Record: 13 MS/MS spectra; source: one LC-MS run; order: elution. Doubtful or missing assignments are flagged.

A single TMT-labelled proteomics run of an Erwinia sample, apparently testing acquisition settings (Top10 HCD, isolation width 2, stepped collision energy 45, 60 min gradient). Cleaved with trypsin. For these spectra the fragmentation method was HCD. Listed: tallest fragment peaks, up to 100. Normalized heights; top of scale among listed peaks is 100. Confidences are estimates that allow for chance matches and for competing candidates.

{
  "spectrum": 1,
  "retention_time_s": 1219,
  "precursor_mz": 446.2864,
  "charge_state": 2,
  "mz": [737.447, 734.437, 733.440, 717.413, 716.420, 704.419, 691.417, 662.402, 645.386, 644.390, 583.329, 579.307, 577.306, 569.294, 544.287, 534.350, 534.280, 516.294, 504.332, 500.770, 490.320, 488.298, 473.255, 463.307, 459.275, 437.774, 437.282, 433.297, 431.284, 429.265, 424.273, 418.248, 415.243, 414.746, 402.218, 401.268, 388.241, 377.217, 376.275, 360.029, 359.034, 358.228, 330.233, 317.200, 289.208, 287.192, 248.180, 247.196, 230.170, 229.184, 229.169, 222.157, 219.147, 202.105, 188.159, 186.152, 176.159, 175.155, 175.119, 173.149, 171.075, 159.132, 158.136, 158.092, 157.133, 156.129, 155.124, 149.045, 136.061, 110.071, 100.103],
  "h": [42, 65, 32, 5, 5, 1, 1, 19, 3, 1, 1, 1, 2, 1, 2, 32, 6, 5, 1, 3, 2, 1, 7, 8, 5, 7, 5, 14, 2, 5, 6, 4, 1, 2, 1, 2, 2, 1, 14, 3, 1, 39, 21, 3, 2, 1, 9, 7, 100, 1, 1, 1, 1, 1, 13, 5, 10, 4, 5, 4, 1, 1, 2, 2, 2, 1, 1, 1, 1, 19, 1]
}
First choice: not identified

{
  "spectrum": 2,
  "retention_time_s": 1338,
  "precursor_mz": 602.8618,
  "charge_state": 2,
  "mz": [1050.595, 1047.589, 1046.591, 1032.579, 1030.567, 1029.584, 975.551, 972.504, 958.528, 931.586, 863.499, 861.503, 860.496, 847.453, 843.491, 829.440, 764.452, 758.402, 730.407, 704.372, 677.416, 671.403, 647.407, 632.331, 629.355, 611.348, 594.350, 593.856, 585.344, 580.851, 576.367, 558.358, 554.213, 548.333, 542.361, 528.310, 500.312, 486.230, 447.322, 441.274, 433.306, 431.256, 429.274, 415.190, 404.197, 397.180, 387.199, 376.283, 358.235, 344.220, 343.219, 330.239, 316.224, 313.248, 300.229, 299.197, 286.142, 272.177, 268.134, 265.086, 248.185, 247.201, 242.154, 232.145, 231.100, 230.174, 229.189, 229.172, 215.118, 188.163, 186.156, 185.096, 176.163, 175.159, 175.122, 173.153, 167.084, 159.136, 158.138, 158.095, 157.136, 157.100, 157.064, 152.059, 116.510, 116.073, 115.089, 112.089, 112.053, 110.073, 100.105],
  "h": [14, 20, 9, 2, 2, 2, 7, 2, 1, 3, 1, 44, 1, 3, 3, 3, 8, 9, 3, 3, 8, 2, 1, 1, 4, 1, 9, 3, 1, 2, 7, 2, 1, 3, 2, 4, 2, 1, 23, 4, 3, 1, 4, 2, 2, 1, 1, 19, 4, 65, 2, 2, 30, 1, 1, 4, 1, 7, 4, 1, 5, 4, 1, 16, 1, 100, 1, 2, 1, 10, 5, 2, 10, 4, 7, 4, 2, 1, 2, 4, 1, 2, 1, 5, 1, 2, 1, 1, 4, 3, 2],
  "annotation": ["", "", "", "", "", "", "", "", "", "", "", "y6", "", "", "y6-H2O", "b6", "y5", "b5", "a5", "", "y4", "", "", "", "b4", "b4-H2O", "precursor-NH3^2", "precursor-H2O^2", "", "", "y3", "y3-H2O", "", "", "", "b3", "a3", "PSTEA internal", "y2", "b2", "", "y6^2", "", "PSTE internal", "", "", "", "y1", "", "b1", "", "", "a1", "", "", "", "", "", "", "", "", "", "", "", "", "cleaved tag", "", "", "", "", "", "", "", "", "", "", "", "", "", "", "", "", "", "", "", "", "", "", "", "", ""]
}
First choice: (+229.16)-NPSTEAK(+229.16)
Probability: 0.90
Other possibilities: n/a
Intensity explained: 61%
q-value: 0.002

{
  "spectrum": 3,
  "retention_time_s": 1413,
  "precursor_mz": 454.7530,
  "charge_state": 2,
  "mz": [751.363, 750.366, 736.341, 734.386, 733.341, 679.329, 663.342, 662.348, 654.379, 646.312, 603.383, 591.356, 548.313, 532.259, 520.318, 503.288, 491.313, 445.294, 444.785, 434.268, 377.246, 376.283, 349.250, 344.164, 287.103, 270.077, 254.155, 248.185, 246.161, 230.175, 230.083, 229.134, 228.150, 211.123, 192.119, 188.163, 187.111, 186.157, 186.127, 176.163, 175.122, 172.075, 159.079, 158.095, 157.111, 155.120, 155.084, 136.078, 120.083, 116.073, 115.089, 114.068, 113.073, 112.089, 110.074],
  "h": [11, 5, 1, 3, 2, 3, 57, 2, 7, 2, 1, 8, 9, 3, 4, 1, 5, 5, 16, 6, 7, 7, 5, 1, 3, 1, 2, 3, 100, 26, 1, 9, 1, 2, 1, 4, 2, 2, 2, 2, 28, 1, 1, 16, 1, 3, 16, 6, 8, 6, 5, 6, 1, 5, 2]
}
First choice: not identified

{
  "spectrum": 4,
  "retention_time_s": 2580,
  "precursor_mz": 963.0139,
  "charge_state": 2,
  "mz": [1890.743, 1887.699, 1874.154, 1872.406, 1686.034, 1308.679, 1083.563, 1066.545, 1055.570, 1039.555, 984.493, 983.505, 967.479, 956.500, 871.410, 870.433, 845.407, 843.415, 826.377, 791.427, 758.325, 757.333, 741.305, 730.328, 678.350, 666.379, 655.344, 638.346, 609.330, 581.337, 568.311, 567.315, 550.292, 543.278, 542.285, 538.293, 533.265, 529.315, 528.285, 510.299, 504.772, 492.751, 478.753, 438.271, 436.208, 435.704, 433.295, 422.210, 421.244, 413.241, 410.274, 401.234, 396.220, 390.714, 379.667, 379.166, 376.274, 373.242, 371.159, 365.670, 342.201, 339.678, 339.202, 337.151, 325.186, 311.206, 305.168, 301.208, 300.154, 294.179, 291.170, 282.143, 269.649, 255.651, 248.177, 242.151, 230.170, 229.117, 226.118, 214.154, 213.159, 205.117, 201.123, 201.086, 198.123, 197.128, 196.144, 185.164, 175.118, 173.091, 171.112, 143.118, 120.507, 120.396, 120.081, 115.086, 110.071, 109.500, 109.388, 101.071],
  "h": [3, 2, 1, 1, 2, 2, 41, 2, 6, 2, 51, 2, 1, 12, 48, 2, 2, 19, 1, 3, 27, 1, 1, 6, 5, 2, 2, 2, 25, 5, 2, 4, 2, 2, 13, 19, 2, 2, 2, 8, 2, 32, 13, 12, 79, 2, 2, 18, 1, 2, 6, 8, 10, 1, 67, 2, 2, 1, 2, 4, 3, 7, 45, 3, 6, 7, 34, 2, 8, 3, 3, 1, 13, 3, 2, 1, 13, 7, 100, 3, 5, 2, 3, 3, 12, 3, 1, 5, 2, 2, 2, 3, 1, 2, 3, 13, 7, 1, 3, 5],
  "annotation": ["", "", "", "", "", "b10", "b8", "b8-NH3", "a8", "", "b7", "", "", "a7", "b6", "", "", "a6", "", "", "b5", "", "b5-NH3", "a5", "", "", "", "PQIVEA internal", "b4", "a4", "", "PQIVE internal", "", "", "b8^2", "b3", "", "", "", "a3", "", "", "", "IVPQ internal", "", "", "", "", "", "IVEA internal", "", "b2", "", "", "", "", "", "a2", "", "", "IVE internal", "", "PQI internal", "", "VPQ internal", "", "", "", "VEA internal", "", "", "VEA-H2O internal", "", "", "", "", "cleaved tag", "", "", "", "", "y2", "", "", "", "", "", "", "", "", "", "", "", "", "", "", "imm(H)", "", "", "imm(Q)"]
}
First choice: [+229.1629]-GNHAC[+45.9877]LIVPQIVEAVS
Probability: 0.90
Other possibilities: n/a

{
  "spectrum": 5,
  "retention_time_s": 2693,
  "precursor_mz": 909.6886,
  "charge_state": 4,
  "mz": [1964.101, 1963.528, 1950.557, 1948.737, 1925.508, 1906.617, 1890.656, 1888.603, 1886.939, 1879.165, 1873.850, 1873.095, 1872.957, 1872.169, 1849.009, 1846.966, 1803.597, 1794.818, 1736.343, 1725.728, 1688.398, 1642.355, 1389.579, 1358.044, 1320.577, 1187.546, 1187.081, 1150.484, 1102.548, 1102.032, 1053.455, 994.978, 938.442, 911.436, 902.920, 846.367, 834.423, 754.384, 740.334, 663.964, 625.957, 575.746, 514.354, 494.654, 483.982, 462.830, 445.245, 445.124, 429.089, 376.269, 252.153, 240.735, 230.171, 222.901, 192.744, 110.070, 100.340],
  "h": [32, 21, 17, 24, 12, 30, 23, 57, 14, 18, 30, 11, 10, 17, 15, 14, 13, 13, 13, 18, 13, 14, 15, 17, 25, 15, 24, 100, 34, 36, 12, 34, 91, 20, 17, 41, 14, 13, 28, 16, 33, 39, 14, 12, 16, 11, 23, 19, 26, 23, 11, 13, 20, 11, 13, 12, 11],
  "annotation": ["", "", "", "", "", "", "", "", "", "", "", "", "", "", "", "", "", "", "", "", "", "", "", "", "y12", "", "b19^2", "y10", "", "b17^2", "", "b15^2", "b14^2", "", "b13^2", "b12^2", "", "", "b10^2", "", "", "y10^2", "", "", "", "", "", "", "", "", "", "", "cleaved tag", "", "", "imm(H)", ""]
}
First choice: (+229.16)-EADYFLHENMPDIAIVDLGLPDEDGMSMIR
Probability: 0.75
Other possibilities: n/a

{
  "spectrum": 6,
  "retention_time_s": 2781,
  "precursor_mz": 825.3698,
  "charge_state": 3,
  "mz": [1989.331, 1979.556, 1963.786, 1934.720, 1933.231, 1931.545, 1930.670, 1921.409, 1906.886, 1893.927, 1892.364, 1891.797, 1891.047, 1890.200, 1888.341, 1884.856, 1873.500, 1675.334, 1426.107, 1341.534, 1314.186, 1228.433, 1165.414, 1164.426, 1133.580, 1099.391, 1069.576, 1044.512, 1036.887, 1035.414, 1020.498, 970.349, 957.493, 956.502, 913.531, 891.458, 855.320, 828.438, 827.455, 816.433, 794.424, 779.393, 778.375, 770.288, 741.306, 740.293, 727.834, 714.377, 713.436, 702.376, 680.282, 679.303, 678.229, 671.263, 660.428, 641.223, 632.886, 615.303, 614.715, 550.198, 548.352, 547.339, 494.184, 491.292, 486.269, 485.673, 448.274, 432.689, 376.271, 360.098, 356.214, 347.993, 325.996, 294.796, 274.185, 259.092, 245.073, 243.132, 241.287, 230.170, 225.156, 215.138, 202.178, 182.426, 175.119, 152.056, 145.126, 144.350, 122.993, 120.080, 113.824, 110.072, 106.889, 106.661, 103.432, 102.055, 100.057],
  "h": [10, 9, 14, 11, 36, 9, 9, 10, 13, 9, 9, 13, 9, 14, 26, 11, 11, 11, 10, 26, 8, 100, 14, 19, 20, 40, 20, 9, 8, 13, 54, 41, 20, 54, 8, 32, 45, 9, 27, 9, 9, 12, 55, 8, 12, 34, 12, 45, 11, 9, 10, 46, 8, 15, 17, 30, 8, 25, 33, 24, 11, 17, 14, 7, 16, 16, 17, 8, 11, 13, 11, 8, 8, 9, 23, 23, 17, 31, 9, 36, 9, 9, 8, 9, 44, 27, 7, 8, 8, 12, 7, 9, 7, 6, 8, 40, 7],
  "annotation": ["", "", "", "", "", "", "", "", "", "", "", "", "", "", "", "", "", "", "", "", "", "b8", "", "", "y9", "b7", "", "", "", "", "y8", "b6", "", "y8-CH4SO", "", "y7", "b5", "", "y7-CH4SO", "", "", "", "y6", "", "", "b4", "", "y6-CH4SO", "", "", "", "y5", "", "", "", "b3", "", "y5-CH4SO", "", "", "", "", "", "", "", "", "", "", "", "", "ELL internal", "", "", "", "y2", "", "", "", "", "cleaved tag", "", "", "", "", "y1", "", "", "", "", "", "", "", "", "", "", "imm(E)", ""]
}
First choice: [+229.1629]-C[+45.9877]DM[+15.9949]VDDEELLELVEM[+15.9949]EVR
Probability: 0.90
Other possibilities: n/a

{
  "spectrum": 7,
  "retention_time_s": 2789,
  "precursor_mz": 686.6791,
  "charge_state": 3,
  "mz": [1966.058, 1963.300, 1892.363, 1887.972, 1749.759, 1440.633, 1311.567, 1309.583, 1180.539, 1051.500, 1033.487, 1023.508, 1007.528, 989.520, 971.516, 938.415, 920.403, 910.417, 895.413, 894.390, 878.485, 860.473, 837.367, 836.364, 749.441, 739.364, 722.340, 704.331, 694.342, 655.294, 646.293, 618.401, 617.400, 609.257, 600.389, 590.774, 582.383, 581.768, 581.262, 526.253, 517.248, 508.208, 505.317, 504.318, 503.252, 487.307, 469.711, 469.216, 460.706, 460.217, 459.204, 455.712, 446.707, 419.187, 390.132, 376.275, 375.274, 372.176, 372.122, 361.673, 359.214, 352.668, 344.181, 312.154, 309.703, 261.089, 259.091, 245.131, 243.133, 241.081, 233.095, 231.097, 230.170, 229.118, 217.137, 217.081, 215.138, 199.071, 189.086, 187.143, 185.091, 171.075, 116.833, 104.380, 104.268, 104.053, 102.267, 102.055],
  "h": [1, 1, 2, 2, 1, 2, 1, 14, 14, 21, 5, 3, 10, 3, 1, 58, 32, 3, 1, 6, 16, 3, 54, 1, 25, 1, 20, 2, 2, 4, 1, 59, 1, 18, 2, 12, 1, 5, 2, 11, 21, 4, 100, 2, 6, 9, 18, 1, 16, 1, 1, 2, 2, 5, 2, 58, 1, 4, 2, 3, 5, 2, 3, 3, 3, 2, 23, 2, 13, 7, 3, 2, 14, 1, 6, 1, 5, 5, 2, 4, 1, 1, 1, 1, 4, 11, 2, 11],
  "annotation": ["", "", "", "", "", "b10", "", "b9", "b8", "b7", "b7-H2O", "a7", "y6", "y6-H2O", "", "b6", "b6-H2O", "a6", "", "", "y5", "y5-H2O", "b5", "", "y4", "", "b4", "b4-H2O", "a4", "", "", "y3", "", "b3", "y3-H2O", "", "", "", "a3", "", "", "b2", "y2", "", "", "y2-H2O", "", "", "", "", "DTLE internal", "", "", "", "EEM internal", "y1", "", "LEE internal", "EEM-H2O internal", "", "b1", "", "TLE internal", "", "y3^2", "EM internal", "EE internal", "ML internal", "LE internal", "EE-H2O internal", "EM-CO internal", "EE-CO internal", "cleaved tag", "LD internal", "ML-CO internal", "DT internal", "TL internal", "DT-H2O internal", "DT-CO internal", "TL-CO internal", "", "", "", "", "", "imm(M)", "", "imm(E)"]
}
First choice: [+229.1629]-EC[+45.9877]TLDTLEEMLEK[+229.1629]
Probability: 0.90
Other possibilities: n/a

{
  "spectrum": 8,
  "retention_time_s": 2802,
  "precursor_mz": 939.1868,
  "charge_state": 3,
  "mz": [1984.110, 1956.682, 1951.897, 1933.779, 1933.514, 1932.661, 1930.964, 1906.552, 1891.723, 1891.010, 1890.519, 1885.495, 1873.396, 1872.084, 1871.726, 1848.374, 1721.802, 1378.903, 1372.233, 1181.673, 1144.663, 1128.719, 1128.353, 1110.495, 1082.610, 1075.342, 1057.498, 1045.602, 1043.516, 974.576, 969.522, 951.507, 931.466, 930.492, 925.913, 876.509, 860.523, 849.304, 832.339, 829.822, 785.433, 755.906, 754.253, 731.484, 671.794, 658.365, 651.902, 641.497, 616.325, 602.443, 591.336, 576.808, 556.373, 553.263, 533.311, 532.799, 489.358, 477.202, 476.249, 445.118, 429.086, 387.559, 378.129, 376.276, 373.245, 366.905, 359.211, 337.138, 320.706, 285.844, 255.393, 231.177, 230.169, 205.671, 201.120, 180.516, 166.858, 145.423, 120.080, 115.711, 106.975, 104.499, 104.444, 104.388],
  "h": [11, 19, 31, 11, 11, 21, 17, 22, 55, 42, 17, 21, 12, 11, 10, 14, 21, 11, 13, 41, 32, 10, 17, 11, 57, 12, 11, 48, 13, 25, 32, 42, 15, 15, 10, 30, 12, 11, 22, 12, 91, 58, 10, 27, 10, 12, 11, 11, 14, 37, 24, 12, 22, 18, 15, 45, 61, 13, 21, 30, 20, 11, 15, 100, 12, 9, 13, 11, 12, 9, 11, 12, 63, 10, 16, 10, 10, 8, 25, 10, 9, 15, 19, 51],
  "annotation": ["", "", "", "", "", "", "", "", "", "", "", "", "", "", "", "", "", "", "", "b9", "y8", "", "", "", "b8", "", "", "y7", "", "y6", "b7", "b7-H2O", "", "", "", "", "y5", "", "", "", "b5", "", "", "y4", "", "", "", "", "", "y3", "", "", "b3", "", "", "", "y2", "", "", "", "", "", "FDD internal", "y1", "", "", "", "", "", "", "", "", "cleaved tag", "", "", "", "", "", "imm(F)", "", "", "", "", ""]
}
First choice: (+229.16)-NIVNDPSLVFDDIVANEEILK(+229.16)
Probability: 0.90
Other possibilities: n/a
Intensity explained: 39%
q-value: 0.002

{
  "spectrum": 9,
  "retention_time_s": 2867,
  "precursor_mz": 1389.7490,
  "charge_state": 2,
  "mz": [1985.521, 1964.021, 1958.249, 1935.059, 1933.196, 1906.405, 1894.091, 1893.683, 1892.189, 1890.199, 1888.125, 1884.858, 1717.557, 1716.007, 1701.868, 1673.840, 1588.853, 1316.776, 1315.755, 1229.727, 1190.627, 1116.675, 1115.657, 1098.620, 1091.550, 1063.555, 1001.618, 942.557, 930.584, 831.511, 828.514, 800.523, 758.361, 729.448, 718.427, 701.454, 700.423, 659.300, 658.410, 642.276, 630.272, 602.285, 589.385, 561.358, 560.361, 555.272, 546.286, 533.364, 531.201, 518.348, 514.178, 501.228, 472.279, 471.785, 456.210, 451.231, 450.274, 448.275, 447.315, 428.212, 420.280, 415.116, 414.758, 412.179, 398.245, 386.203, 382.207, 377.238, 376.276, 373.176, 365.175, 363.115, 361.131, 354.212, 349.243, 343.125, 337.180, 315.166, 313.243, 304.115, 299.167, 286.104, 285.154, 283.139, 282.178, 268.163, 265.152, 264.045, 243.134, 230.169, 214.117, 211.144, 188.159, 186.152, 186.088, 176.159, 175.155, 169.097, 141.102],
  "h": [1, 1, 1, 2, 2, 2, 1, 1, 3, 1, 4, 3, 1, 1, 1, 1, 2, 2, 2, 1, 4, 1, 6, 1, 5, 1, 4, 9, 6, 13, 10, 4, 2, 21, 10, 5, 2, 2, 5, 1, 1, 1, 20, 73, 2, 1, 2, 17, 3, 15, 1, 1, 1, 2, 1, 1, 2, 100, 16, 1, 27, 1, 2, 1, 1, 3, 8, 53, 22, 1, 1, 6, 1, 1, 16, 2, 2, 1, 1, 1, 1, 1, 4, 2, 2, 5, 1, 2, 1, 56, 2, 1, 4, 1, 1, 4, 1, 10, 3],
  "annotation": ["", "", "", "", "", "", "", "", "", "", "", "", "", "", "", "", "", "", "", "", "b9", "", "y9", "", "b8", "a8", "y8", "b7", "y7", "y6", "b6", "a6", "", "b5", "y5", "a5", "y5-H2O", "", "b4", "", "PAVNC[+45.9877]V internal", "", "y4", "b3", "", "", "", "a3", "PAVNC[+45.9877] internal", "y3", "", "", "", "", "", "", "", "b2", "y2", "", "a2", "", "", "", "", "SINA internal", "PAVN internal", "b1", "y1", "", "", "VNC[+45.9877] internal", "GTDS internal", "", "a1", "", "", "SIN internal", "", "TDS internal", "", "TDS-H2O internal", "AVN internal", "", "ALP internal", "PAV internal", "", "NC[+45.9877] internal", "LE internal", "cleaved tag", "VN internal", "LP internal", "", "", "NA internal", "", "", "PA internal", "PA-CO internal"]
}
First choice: [+229.1629]-FALPAVNC[+45.9877]VGTDSINAVLEAAAK[+229.1629]
Probability: 0.90
Other possibilities: n/a

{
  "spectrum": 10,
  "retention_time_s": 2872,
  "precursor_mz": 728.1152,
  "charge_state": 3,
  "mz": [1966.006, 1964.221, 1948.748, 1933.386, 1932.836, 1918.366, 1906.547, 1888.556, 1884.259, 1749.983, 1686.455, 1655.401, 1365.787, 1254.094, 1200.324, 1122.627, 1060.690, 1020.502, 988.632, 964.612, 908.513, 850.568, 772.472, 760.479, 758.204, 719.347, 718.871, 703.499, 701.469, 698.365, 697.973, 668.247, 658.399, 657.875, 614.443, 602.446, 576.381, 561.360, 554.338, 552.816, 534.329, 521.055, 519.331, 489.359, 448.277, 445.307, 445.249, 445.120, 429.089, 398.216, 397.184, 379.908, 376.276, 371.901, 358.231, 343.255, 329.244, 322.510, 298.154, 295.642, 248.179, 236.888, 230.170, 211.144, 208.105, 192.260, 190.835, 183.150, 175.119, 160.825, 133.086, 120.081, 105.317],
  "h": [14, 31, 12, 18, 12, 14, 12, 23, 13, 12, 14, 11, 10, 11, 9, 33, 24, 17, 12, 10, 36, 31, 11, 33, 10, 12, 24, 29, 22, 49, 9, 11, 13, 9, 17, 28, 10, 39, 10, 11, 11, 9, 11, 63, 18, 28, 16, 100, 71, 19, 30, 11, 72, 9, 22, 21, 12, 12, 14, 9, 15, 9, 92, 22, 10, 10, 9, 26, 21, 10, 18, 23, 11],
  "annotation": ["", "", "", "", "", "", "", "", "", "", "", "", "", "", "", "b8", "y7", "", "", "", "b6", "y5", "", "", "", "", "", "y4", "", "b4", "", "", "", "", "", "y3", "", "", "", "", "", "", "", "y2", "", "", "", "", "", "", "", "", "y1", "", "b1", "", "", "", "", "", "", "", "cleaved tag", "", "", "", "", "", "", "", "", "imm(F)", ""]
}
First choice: (+229.16)-QPQDPLLTPLFTLIK(+229.16)
Probability: 0.98
Other possibilities: n/a
Intensity explained: 32%
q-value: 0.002

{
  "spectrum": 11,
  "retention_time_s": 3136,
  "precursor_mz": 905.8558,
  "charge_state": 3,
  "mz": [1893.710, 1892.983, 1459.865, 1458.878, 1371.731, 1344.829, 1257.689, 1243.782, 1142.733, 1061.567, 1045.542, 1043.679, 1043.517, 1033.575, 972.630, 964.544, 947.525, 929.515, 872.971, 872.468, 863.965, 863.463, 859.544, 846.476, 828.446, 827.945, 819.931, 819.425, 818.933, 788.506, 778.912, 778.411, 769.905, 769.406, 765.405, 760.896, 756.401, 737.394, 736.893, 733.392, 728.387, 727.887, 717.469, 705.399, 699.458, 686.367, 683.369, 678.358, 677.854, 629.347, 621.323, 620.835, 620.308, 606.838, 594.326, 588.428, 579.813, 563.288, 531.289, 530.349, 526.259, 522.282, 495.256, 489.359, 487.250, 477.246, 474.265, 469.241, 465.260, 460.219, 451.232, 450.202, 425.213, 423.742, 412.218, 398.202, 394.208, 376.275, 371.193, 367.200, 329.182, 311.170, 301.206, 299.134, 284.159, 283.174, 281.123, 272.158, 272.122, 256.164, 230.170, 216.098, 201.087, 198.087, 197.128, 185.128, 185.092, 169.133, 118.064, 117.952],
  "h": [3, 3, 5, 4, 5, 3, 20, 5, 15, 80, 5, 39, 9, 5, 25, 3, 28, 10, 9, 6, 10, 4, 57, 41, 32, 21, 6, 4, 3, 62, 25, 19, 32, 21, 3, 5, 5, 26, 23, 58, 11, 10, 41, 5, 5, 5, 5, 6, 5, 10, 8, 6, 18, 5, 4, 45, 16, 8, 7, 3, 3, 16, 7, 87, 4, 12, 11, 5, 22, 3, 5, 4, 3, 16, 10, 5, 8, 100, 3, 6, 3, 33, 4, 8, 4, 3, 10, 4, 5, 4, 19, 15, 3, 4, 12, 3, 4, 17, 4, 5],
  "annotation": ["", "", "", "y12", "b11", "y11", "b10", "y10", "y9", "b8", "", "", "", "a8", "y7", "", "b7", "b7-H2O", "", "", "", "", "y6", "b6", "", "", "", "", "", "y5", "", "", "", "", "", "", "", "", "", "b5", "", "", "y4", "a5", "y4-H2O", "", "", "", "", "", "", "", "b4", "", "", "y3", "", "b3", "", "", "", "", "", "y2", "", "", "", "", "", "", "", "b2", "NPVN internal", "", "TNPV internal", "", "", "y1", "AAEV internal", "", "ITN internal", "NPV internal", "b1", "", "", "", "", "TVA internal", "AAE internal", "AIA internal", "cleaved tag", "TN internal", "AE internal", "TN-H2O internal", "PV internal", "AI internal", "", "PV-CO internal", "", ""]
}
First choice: [+229.1629]-AC[+45.9877]IGIITNPVNTTVAIAAEVLK[+229.1629]
Probability: 0.90
Other possibilities: n/a

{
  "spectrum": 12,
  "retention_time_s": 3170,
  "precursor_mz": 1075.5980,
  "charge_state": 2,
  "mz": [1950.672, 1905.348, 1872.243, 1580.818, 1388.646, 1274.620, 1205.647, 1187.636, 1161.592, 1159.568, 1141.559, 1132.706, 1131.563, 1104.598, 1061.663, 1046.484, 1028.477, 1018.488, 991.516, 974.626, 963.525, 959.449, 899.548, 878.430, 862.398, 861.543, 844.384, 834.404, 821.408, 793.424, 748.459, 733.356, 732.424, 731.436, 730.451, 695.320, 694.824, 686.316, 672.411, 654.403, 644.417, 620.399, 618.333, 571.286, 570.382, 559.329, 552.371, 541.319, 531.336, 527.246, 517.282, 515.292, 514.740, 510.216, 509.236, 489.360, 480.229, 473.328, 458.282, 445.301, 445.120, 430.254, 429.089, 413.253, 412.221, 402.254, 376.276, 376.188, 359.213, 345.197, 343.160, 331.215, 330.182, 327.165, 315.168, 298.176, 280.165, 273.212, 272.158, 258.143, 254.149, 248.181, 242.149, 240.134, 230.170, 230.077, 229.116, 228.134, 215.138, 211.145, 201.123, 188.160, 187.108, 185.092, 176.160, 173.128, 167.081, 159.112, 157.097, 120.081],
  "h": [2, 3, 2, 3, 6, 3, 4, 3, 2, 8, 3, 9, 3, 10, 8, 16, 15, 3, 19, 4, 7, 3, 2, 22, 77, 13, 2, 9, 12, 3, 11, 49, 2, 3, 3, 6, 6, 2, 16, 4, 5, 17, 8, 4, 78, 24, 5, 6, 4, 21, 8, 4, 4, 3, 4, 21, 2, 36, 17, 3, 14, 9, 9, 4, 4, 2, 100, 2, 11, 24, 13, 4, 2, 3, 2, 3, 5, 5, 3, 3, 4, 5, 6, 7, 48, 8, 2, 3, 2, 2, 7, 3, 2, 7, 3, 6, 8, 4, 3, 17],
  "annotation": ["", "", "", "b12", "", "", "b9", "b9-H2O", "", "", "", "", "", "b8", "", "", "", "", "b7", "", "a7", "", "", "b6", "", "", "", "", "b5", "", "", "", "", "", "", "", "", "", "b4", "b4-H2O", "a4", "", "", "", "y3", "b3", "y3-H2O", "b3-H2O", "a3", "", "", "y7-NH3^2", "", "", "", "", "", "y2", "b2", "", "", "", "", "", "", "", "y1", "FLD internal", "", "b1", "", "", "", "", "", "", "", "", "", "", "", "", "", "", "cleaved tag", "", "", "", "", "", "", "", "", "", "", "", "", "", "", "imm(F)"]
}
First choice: [+229.1629]-DLTLC[+45.9877]GLLTFLDPPK[+229.1629]
Probability: 0.90
Other possibilities: n/a
Probably co-isolated: (+229.16)-EASTDEPSINDLFSVGTVASILQMLK(+229.16), 3+, precursor 1075.24. Ions: 489.36 is y2, 517.28 is b3, 618.33 is b4, 620.40 is y3, 733.36 is b5, 748.46 is y4, 861.54 is y5, 862.40 is b6, 959.45 is b7, 974.63 is y6, 1046.48 is b8, 1061.66 is y7, 1159.57 is b9, 1388.65 is b11

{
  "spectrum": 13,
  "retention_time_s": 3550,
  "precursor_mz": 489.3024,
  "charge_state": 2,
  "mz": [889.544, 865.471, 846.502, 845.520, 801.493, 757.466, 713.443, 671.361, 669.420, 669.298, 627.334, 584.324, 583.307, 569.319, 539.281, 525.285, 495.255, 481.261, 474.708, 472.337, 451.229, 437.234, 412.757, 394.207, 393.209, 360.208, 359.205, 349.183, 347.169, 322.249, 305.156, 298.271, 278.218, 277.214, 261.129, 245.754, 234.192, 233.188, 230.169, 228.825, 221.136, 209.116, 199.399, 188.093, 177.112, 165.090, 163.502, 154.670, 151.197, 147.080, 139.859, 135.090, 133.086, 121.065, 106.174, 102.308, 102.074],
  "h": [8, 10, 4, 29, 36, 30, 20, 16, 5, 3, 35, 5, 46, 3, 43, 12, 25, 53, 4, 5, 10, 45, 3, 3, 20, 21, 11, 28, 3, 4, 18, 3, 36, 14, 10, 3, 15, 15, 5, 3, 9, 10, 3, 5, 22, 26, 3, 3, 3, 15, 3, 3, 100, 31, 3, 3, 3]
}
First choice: no peptide assigned